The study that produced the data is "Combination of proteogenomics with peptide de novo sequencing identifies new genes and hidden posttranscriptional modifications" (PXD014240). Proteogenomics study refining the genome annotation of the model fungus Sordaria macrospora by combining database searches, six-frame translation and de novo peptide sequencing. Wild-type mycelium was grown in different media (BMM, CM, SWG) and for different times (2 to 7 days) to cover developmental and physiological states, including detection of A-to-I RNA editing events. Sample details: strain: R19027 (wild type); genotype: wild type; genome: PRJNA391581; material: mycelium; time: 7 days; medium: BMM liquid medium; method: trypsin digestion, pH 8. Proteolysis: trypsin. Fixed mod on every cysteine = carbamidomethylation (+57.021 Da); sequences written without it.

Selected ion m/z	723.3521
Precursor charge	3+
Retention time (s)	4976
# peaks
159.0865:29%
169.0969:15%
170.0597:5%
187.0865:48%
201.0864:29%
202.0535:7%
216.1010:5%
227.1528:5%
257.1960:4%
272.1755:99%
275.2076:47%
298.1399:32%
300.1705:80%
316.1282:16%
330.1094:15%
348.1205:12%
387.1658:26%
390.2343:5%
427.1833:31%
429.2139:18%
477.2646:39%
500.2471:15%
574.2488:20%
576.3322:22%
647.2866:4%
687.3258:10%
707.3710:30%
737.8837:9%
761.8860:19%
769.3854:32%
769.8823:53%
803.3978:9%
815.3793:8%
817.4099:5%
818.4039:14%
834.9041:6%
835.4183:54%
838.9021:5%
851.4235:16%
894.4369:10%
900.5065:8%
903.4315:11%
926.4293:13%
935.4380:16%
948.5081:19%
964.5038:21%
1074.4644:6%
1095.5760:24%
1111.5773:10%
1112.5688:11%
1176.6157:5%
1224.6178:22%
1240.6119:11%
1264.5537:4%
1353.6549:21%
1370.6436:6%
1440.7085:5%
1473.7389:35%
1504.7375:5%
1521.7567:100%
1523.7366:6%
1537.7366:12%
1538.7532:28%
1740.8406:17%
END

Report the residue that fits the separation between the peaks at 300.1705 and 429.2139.
With a residue mass of 129.0426, glutamate (E) matches the gap of 129.0434.

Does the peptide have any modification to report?
Yes, the following: oxidation on M5.

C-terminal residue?
Lysine, K.

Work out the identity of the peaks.
y2 = 275.2076, y3 = 390.2343, y4 = 477.2646, y5 = 576.3322, y6 = 707.3710, y7 = 835.4183, y8 = 948.5081, y9 = 1095.5760, y10 = 1224.6178, y11 = 1353.6549, y13 = 1521.7567, y14++ = 834.9041, b2 = 300.1705, b3 = 429.2139, b4 = 500.2471, b5 = 647.2866, b7 = 815.3793, y2-H2O = 257.1960, y7-H2O = 817.4099, y7-NH3 = 818.4039, y13-NH3 = 1504.7375, y16-NH3++ = 926.4293, a2 = 272.1755, internal PA = 169.0969, internal EA = 201.0864, internal PAE = 298.1399, internal WE = 316.1282, internal EAM[Oxidation]-H2O = 330.1094, internal EAM[Oxidation] = 348.1205, internal WEA = 387.1658, internal PAEE = 427.1833, internal PAEEF = 574.2488

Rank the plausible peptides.
1) LWEAM[Oxidation]PAEEFIQMVSDKK - 99%